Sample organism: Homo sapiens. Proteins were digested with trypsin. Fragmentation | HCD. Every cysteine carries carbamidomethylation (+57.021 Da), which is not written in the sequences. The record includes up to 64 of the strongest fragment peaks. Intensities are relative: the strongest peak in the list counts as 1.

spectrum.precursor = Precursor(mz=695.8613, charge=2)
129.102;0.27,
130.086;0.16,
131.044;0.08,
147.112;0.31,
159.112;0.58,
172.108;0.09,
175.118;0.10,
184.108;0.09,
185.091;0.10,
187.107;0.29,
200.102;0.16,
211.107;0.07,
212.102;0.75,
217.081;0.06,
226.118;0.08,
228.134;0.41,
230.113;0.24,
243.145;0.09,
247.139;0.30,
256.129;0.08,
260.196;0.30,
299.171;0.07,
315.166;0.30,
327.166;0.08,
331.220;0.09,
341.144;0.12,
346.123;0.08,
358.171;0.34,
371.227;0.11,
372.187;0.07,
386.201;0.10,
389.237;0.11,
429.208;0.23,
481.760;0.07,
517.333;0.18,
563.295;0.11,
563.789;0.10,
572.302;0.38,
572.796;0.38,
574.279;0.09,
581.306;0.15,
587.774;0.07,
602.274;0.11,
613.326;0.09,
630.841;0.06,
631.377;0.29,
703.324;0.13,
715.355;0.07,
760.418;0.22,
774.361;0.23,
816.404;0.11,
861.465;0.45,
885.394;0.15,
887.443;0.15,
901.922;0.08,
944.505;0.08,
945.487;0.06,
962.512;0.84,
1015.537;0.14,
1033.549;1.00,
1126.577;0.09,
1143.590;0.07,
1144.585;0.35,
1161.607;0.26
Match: [Carbamyl]-SVQATTENKELK - confident, 99%
Theoretical neutral mass: 1389.7100 Da; Bonds covered: 11 of 11; Protein: Delta(3,5)-Delta(2,4)-dienoyl-CoA isomerase, mitochondrial (ECH1, Q13011); Residues: 310-321; Residues the ladder does not order: none
Interpreted peaks: 129.10 [y1-H2O]; 130.09 [y1-NH3]; 131.04 [b1]; 147.11 [y1]; 172.11 [QA-CO internal]; 200.10 [QA internal]; 212.10 [b2-H2O]; 228.13 [VQ internal]; 230.11 [b2]; 243.15 [NK internal]; 260.20 [y2]; 299.17 [VQA internal]; 341.14 [b3-NH3]; 358.17 [b3]; 371.23 [y3-H2O]; 372.19 [ENK internal]; 389.24 [y3]; 429.21 [b4]; 481.76 [y8++]; 517.33 [y4]; 572.30 [y10-H2O++]; 572.80 [y10-NH3++]; 581.31 [y10++]; 630.84 [y11++]; 631.38 [y5]; 760.42 [y6]; 861.47 [y7]; 944.51 [y8-H2O]; 945.49 [y8-NH3]; 962.51 [y8]; 1015.54 [y9-H2O]; 1033.55 [y9]; 1143.59 [y10-H2O]; 1144.59 [y10-NH3]; 1161.61 [y10]